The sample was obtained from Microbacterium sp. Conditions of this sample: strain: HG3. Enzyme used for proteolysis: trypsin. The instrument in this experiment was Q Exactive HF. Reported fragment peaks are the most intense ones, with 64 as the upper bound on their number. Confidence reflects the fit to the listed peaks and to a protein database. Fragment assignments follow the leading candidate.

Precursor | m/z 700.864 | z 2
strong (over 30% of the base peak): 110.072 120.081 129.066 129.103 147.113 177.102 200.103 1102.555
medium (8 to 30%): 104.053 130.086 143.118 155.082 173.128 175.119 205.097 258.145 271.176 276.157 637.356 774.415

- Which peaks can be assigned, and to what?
  immonium H: 110.07
immonium F: 120.08
b2+: 129.07
y1-H2O+: 129.10
y1-NH3+: 130.09
y1+: 147.11
b3+: 200.10
y2-H2O+: 258.15
y2+: 276.16
y5+: 637.36
y6+: 774.42
y9+: 1102.56

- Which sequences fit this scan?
  AGAVDNVHTFIEK (prob. 0.99)

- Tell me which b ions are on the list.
  b2 and b3.